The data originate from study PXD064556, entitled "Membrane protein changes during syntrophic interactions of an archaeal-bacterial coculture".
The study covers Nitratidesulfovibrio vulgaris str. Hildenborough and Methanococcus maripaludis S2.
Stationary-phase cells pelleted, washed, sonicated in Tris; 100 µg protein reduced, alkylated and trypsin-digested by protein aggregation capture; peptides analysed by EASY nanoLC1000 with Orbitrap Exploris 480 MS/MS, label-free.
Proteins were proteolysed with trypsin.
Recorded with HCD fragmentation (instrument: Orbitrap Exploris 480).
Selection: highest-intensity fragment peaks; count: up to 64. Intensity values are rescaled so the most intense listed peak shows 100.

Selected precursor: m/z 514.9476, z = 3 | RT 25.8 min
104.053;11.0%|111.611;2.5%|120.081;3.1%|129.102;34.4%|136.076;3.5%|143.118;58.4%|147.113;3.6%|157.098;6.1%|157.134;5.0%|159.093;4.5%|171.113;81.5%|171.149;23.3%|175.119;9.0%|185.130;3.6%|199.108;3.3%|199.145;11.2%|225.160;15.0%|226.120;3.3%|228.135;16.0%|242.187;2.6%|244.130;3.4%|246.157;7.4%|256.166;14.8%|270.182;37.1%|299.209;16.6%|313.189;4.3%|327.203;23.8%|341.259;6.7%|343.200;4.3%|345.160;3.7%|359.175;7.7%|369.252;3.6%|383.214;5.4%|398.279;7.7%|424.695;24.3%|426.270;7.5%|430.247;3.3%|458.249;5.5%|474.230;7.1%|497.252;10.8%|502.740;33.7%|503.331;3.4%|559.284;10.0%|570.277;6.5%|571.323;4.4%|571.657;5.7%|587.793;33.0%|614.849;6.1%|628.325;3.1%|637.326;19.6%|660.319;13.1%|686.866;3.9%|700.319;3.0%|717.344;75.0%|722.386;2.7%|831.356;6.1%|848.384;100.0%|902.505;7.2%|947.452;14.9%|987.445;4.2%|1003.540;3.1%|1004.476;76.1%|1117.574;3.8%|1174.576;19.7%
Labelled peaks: y1 = 175.119 | y2 = 246.157 | y3 = 383.214 | y4 = 497.252 | y5 = 660.319 | y6 = 717.344 | y6^2 = 359.175 | y7 = 848.384 | y7^2 = 424.695 | y8 = 947.452 | y8^2 = 474.230 | y9 = 1004.476 | y9^2 = 502.740 | y10^2 = 559.284 | y11 = 1174.576 | y11^2 = 587.793 | y12^2 = 637.326 | y13^2 = 686.866 | y14^2 = 722.386 | b2 = 171.113 | b3 = 270.182 | b4 = 369.252 | b5 = 426.270 | y6-17 = 700.319 | y7-17 = 831.356 | y9-17 = 987.445 | a2 = 143.118 | a3 = 242.187 | a5 = 398.279 | internal-VG-28 = 129.102 | internal-VG = 157.098 | internal-VV-28 = 171.149 | internal-VV = 199.145 | internal-GIG = 228.135 | internal-VVG = 256.166 | internal-AVVG = 327.203 | internal-GVMG = 345.160 | M immonium = 104.053 | Y immonium = 136.076
Proposed sequence: VAVVGIGVMGYNHAR
Probability: 99%
Not ruled out: nothing close
Chemical formula: C68H111N21O18S; Precursor error: +4.7 ppm; Matched intensity: 86%; Bonds covered: 14 of 14; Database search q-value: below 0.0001; From protein: UDP-N-acetylglucosamine 3-dehydrogenase (MMP0352, Q6M0B9); Position in protein: 4-18; Precursor neutral mass: 1541.821 Da